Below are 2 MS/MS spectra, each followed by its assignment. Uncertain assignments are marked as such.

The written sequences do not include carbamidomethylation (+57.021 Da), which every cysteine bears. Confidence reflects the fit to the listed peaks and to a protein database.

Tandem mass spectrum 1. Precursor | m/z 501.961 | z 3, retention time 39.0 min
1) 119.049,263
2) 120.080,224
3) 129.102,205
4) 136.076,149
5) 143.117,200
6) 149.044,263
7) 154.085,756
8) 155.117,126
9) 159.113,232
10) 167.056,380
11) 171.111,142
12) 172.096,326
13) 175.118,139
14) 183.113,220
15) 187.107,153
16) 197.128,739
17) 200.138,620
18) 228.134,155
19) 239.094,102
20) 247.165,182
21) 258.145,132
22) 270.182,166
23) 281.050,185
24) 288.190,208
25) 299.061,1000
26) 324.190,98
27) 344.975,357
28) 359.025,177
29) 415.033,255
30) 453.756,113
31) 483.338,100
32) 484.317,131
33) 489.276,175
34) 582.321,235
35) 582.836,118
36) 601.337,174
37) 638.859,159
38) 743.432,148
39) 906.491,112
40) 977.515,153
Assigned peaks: [(175.118, "y1 +R"), (601.337, "y6"), (743.432, "y7 +K[+14.0157]"), (906.491, "y8 +Y"), (453.756, "y8^2"), (489.276, "y9^2 +A"), (582.321, "y11^2 +SV"), (638.859, "y12^2 +L"), (228.134, "b2 +NL"), (324.190, "b3-NH3"), (200.138, "a2"), (136.076, "imm(Y)")]
Call: NLLSVAYK[+14.0157]NVVGGR
Confidence: outside chance
Competing matches: NLLSVAYKNVVGAR (outside chance)
Another sequence also explains some of the peaks.
Observed mass: 1502.861 Da

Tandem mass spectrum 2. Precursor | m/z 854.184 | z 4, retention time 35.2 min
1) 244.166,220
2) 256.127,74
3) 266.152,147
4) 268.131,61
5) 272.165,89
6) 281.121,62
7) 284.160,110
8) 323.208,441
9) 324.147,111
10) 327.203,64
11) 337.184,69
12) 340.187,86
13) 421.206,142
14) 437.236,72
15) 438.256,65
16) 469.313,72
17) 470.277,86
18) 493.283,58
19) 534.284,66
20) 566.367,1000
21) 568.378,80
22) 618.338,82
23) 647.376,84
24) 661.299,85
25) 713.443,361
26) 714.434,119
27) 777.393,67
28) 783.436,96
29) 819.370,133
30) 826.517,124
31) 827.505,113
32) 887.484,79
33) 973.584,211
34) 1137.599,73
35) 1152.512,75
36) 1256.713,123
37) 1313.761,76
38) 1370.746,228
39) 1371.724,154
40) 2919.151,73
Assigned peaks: [(244.166, "y2 +PK"), (469.313, "y4 +PK"), (566.367, "y5 +P"), (826.517, "y7 +LF"), (973.584, "y8 +F"), (1313.761, "y12"), (819.370, "b15^2"), (421.206, "b8-NH3^2"), (266.152, "internal PAP"), (284.160, "internal PSV"), (323.208, "internal PPK"), (470.277, "internal FPPK")]
Call: VESKYGPPCPPCPAPEFEGGPSVFLFPPKPK isolated at M+1
Confidence: probable
Monoisotopic mass: 3411.6672 Da | Intensity explained: 50% | Observed mass: 3412.707 Da (M+1 peak)

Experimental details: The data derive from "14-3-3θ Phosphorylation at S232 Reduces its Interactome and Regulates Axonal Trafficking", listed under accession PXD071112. Taxonomy: Mus musculus. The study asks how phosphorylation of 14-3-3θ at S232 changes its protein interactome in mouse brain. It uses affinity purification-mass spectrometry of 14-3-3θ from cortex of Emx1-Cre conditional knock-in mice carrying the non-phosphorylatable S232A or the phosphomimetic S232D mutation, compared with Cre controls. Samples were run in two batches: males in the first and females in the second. The protease used was trypsin. For these measurements the instrument was LTQ Orbitrap Velos and fragmentation was done by HCD.